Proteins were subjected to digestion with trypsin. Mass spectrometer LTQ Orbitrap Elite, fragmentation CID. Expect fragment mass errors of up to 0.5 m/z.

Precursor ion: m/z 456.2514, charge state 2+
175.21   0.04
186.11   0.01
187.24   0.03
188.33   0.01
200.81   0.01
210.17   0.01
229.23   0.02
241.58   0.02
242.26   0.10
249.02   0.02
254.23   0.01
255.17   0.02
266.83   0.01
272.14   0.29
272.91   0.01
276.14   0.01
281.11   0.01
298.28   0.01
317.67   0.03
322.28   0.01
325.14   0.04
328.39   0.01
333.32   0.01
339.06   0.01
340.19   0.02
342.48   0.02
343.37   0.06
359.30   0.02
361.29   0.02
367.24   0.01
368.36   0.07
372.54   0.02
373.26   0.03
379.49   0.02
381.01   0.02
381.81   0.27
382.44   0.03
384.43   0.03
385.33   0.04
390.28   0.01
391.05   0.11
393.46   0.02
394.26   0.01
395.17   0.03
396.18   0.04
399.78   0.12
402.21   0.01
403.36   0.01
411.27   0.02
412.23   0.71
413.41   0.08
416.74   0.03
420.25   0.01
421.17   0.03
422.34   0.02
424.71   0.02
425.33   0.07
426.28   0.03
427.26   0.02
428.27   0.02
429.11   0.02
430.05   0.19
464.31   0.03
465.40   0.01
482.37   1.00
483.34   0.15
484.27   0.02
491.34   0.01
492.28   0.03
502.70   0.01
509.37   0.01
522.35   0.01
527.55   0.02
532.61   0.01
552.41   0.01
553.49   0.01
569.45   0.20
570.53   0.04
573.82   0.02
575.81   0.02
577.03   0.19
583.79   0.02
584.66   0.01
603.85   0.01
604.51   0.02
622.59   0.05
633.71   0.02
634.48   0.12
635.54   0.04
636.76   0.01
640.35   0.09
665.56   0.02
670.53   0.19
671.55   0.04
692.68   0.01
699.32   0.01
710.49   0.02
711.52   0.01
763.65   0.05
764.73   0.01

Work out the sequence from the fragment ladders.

The precursor sits at m/z 456.2514 with charge 2+, so the neutral mass is 910.488 Da.

The y ladder begins at 19.018 (water plus a proton) and is read from the C-terminus:
y1 175.21: +156.19 = R
y2 272.14: +96.93 = P
y3 385.33: +113.19 = L/I
y4 482.37: +97.04 = P
y5 569.45: +87.08 = S
y6 670.53: +101.08 = T
Last y ion to whole peptide (MH+): 240.97 = a gap that could be K/Q + L/I

Reading from the N-terminal end, the b series starts at a proton (1.007):
b2 242.26: +241.25 = a gap that could be K/Q + L/I
b3 343.37: +101.11 = T
b4 430.05: +86.68 = S
b6 640.35: +210.30 = a gap that could be L/I + P
MH+ - H2O - last b ion: 253.13 = a gap that could be P + R

What the steps support is [241.25 Da]TSPLPR; they leave the rest open. L stands for leucine or isoleucine, which have the same mass.

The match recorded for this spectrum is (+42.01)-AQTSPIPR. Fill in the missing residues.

Gap 241.25 -> (+42.01)-AQ (241.106)
The peptide's calculated mass is 910.487 Da.

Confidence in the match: 0.99
Fragment ions: 175.21 y1 | 242.26 b2 | 272.14 y2 | 325.14 b3-H2O | 343.37 b3 | 368.36 y3-NH3 | 385.33 y3 | 391.05 y7-H2O++ | 399.78 y7++ | 412.23 b4-H2O | 413.41 b4-H2O isotope | 430.05 b4 | 482.37 y4 | 483.34 y4 isotope | 569.45 y5 | 570.53 y5 isotope | 640.35 b6 | 670.53 y6 | 671.55 y6 isotope